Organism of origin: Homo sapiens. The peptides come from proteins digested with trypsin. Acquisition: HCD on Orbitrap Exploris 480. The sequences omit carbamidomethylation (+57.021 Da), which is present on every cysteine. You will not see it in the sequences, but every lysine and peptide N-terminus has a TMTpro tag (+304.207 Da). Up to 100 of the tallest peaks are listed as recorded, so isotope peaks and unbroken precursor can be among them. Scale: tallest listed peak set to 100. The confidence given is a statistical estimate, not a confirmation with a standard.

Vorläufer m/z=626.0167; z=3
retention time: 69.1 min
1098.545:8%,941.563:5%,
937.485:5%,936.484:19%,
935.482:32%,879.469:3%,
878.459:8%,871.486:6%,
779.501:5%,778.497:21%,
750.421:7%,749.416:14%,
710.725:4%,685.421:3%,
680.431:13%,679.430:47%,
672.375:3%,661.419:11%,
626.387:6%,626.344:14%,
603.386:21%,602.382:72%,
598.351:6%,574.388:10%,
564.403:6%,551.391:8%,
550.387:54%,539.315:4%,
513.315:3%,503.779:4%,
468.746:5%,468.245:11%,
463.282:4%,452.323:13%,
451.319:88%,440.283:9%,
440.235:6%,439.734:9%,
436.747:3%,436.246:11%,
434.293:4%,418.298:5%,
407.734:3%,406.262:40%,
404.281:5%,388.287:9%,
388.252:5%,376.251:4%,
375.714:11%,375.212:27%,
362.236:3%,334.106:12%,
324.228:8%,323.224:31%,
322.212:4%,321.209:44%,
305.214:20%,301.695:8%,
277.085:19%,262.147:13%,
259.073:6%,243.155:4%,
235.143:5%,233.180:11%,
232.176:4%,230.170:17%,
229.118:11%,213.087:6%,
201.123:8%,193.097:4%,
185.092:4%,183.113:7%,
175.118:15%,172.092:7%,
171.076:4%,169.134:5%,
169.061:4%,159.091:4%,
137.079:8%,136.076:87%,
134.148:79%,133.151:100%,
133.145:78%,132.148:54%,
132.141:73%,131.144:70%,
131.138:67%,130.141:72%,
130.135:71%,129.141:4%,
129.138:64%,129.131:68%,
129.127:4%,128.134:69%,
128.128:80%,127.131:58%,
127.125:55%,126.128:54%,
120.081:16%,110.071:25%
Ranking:
1) TPVM[Oxidation]EGYVEVK [99%]
PTMs: oxidation on M4
Mass error: -1.4 ppm
Share of listed intensity explained: 81%
Species: Homo sapiens
Precursor neutral mass: 1875.028 Da
Order taken from the database: P2-V3
Labelled peaks:
* 451.319 = y1
* 550.387 = y2
* 679.430 = y3
* 778.497 = y4
* 941.563 = y5
* 406.262 = b1
* 602.382 = b3
* 749.416 = b4
* 878.459 = b5
* 935.482 = b6
* 1098.545 = b7
* 434.293 = y1-NH3
* 661.419 = y3-H2O
* 685.421 = b4-CH4SO
* 871.486 = b6-CH4SO
* 574.388 = a3
* 201.123 = internal VE-CO
* 229.118 = internal VE
* 259.073 = internal M[Oxidation]E-H2O
* 277.085 = internal M[Oxidation]E
* 334.106 = internal M[Oxidation]EG
* 136.076 = imm Y
* 305.214 = intact tag
* 126.128 = reporter
* 127.125 = reporter
* 127.131 = reporter
* 128.128 = reporter
* 128.134 = reporter
* 129.127 = reporter
* 129.131 = reporter
* 129.138 = reporter
* 129.141 = reporter
* 130.135 = reporter
* 130.141 = reporter
* 131.138 = reporter
* 131.144 = reporter
* 132.141 = reporter
* 132.148 = reporter
* 133.145 = reporter
* 133.151 = reporter
* 134.148 = reporter
* 137.079 = imm Y M+1
* 452.323 = y1 M+1
* 551.391 = y2 M+1
* 603.386 = b3 M+1
* 680.431 = y3 M+1
* 750.421 = b4 M+1
* 779.501 = y4 M+1
* 879.469 = b5 M+1
* 936.484 = b6 M+1
* 937.485 = b6 M+2